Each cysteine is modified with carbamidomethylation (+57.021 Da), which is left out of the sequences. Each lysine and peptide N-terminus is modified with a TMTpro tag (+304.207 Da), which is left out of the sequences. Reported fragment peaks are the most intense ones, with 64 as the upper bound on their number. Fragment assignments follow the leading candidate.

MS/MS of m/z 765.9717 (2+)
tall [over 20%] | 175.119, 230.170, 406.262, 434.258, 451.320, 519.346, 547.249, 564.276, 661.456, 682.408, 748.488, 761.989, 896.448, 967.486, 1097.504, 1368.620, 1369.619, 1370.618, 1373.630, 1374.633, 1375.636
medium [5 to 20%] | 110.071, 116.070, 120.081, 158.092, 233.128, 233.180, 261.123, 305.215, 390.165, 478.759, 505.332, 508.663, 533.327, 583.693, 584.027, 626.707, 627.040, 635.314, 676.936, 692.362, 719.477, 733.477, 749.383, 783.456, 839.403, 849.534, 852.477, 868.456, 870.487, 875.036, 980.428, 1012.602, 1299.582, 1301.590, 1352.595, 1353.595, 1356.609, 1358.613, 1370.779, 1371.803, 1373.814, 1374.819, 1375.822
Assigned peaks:
ion	m/z
y1	451.320
y3	661.456
y4	748.488
y5	849.534
y6	1012.602
b1	406.262
b2	519.346
b3	682.408
b4	783.456
b5	870.487
b5-H2O	852.477
cleaved tag	305.215
Assignment: TIYTSPIK
Assignment confidence: very high, 99%
Alternative assignments: none in contention
PTMs: only the fixed ones | Formula: C59[13C]14H121N11[15N]4O19 | Calculated mass: 1529.9314 Da | Error: -1.7 ppm | Cleavages seen: 6 of 7 | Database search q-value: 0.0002 | Taxon: Homo sapiens

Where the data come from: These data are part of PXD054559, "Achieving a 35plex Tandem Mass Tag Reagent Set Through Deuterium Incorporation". The sample comes from Homo sapiens. Experimental condition: material: cells. Proteolytic enzyme: trypsin. Precursors were fragmented using HCD.